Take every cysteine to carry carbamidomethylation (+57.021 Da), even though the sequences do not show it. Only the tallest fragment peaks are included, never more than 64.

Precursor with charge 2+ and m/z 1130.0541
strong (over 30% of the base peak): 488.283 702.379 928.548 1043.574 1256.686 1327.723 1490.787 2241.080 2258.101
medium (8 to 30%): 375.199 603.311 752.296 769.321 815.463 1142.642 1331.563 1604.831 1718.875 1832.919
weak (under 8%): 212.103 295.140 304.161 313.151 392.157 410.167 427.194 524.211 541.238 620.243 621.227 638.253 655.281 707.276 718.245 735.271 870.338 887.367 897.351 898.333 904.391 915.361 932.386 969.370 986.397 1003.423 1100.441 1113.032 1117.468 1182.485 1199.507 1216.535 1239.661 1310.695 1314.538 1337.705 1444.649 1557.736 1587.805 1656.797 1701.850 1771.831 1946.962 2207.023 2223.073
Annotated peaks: y2 at 304.161 | y3 at 375.199 | y4 at 488.283 | y5 at 603.311 | y6 at 702.379 | y7 at 815.463 | y8 at 928.548 | y9 at 1043.574 | y10 at 1142.642 | y11 at 1256.686 | y12 at 1327.723 | y13 at 1490.787 | y14 at 1604.831 | y15 at 1718.875 | y16 at 1832.919 | y17 at 1946.962 | b3 at 212.103 | b4 at 313.151 | b5 at 427.194 | b6 at 541.238 | b7 at 655.281 | b8 at 769.321 | b9 at 932.386 | b10 at 1003.423 | b11 at 1117.468 | b12 at 1216.535 | b13 at 1331.563 | b14 at 1444.649 | b15 at 1557.736 | b16 at 1656.797 | b17 at 1771.831 | y11-NH3 at 1239.661 | y12-NH3 at 1310.695 | y14-NH3 at 1587.805 | y15-NH3 at 1701.850 | b4-H2O at 295.140 | b5-NH3 at 410.167 | b6-NH3 at 524.211 | b7-NH3 at 638.253 | b8-NH3 at 752.296 | b9-NH3 at 915.361 | b10-NH3 at 986.397 | b11-NH3 at 1100.441 | b12-NH3 at 1199.507 | b13-NH3 at 1314.538 | a9 at 904.391 | int. NNY at 392.157
Candidates, best first: {"PGGTNNNNYANVDLIVDIAER": "high"}
Calculated mass: 2258.0927 Da
Mass error: +0.4 ppm
Bond coverage: 17 of 20
From protein: Acetyl-CoA carboxylase (ACC1, Q00955)
Protein's organism: Saccharomyces cerevisiae
Cleavage: one end was not made by the enzyme
Order not fixed by the main ion series: P1-G3, E20-R21

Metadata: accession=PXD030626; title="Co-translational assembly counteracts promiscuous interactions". Origin (species): Saccharomyces cerevisiae. Peptides were generated by digestion with trypsin. Measured on Orbitrap Fusion Lumos. Note that fragments of known charge are reported as if singly charged.